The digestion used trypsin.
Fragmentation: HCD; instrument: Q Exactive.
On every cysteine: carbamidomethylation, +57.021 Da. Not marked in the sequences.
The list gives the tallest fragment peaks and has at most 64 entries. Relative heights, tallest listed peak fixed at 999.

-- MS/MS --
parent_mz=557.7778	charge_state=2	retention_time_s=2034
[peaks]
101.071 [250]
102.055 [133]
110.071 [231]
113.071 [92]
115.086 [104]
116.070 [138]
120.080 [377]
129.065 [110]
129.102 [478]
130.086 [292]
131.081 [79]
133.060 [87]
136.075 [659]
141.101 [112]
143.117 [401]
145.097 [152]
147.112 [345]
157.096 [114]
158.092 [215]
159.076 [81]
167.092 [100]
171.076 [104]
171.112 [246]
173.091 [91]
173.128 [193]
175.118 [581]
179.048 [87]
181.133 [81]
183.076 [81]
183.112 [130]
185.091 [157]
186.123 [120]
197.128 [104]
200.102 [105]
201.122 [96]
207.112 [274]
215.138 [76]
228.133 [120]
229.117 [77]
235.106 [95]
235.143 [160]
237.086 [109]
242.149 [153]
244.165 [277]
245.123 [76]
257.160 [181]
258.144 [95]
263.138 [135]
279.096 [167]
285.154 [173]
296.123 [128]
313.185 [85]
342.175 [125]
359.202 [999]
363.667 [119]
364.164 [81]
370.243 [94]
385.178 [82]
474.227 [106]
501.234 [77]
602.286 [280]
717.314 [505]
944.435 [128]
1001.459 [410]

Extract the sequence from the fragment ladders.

The precursor's neutral mass is 1113.541 Da, given m/z 557.7778 and charge 2+.

y series read C-terminus first; origin at water plus a proton (19.018):
y1 175.118: +156.100 = R
y3 359.202: +184.084 = a gap (could be P + S, in either order)
y4 474.227: +115.025 = D
y5 602.286: +128.059 = Q
y6 717.314: +115.028 = D
y ion 944.435: +227.121 = a gap (could be A + R, or L/I + N, or Q + V, in either order)
y ion 1001.459: +57.024 = G
From the final y ion to the whole peptide (MH+): 113.09 = L/I

b series, read from the N-terminus, beginning at a proton (1.007):
b2 171.112: +170.105 = a gap (could be A + V, or G + L/I, in either order)
b3 228.133: +57.021 = G
b4 285.154: +57.021 = G

Given the precursor mass, the b ion at 285.154 and the y ion at 717.314 break bonds that are 113.09 apart: L/I

What the steps support is LGGGLDQD(184.084 Da)R; they leave the rest open. Read L as L or I.

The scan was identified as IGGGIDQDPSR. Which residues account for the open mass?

184.084 = PS (calculated 184.085)
Total: 1113.541 Da calculated, 1113.541 Da from the precursor.

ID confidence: almost certain
Fragment assignments: 101.071 Q immonium; 143.117 a2+; 158.092 y1-NH3+; 171.112 b2+; 175.118 y1+; 228.133 b3+; 245.123 y2-NH3+; 257.160 a4+; 285.154 b4+; 342.175 y3-NH3+; 359.202 y3+; 474.227 y4+; 501.234 y10++; 602.286 y5+; 717.314 y6+; 944.435 y9+; 1001.459 y10+